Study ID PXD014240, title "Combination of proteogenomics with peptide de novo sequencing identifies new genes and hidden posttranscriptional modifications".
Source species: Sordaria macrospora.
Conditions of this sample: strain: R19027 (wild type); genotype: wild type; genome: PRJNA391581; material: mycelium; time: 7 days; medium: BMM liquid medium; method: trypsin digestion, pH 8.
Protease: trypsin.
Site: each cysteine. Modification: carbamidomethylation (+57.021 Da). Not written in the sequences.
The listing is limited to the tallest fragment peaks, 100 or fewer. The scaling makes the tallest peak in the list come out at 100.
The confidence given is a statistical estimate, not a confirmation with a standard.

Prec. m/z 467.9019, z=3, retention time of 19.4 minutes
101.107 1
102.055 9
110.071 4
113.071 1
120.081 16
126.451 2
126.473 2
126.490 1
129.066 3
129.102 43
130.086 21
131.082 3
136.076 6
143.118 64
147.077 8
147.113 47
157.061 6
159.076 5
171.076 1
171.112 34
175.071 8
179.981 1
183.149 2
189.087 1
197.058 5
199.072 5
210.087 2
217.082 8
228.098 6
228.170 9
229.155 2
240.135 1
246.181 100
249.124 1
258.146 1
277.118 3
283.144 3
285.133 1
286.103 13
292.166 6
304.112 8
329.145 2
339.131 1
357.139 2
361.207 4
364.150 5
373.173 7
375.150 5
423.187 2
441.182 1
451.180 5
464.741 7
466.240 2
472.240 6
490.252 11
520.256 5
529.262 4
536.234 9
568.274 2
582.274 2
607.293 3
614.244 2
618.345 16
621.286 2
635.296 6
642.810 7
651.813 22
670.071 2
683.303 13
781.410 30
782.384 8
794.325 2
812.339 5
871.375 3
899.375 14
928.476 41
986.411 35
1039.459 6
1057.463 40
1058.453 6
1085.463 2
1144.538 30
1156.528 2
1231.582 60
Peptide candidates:
- VASSEFYKEDVK (confident, 99%)
PTMs: none
Formula: C63H96N14O22
Precursor error: +1.1 ppm
Cleavages seen: 11 of 11
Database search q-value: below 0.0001
Taxon: Sordaria macrospora
Precursor neutral mass: 1400.684 Da
Peak assignments:
Imm-K 101.107
Imm-E 102.055
Imm-F 120.081
y1-H2O 129.102
y1-NH3 130.086
int(AS-CO) 131.082
Imm-Y 136.076
a2 143.118
int(SS-CO) 147.077
y1 147.113
int(SS-H2O) 157.061
int(AS) 159.076
b2 171.112
int(SS) 175.071
int(SE-CO) 189.087
int(SE-H2O) 199.072
int(SE) 217.082
y2-H2O 228.170
y2-NH3 229.155
b3-H2O 240.135
y2 246.181
int(EF-CO) 249.124
b3 258.146
int(EF) 277.118
int(SSE-H2O) 286.103
int(YK) 292.166
int(SSE) 304.112
y3 361.207
int(SEF) 364.150
int(KED) 373.173
int(ASSE) 375.150
int(SSEF) 451.180
y7 2+ 464.741
y4-H2O 472.240
y4 490.252
y8-H2O 2+ 520.256
y8 2+ 529.262
int(YKED) 536.234
int(EFYK) 568.274
y10-H2O 2+ 607.293
y5 618.345
b6 621.286
y11-H2O 2+ 642.810
y11 2+ 651.813
y6 781.410
y7 928.476
y10 1231.582